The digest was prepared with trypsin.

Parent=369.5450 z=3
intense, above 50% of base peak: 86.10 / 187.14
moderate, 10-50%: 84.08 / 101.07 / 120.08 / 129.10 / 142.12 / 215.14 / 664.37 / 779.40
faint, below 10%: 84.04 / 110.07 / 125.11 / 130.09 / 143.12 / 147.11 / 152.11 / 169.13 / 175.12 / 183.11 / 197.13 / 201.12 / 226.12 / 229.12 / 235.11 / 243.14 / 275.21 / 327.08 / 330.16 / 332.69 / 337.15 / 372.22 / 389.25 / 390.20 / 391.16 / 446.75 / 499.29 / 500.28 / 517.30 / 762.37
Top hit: LTLDFQNKK
Confidence: high, 99%
Mods: none | Elemental formula: C50H83N13O15 | Precursor mass error: +0.0 ppm | Backbone bonds with an ion: 7 of 8
Assigned peaks:
ion	m/z
y1	147.11
y2	275.21
y3	389.25
y4	517.30
y5	664.37
y5(2+)	332.69
y6	779.40
y6(2+)	390.20
y7(2+)	446.75
b2	215.14
y1-H2O	129.10
y1-NH3	130.09
y3-NH3	372.22
y4-H2O	499.29
y4-NH3	500.28
y6-NH3	762.37
b2-H2O	197.13
a2	187.14
int(LD-CO)	201.12
int(LD)	229.12
int(NK)	243.14
int(TLD)	330.16
int(DFQ)	391.16
Imm-Q-NH3	84.04
Imm-K-NH3	84.08
Imm-L/I	86.10
Imm-Q	101.07
Imm-F	120.08